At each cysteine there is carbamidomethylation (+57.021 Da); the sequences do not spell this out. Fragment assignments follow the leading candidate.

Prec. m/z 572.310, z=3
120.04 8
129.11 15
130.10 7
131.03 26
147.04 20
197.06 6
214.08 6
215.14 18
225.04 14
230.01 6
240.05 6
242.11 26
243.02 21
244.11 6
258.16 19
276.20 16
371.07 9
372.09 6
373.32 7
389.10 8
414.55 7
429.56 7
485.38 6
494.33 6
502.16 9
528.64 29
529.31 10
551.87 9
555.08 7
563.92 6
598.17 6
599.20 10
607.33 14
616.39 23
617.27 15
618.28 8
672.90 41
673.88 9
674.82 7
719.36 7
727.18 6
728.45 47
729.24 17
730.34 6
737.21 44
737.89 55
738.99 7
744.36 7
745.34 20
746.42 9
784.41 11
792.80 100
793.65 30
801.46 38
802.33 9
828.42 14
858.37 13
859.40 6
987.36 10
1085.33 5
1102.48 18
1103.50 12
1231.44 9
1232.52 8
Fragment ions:
  147.04 y1+
  276.20 y2+
  389.10 y3+
  502.16 y4+
  617.27 y5+
  745.34 y6+
  373.32 y6++
  858.37 y7+
  987.36 y8+
  494.33 y8++
  1102.48 y9+
  551.87 y9++
  1231.44 y10+
  616.39 y10++
  672.90 y11++
  737.21 y12++
  801.46 y13++
  242.11 b2+
  371.07 b3+
  129.11 y1-H2O+
  258.16 y2-H2O+
  225.04 b2-NH3+
  214.08 a2+
  599.20 y5-H2O+ or b10-NH3++
  607.33 b10++ or y10-H2O++
  728.45 y12-H2O++ or b6+
  792.80 y13-H2O++ or y13-NH3++
  618.28 y5+ isotope
  746.42 y6+ isotope
  859.40 y7+ isotope
  1103.50 y9+ isotope
  1232.52 y10+ isotope
Hits:
1) IQELEDEIKDLLEK (0.99)
Explained intensity: 62%; Precursor neutral mass: 1713.908 Da

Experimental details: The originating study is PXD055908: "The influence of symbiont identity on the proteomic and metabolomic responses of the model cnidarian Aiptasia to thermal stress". The sample material stems from Exaiptasia diaphana. The study asks how the identity of the dinoflagellate symbiont (native Breviolum minutum versus non-native Symbiodinium microadriaticum or Durusdinium trenchii) shapes the host proteome and metabolome response of the anemone Aiptasia to heat stress. Inoculated anemones were kept at control temperature or ramped to 32 °C, with 5 replicate jars per symbiont and temperature, and the host fraction was analysed. Sample conditions: material: host tissue fraction (symbionts removed). Enzymatic digestion was performed using trypsin. Acquisition: HCD on Orbitrap Fusion Lumos. Fragment tolerance: 0.5 m/z.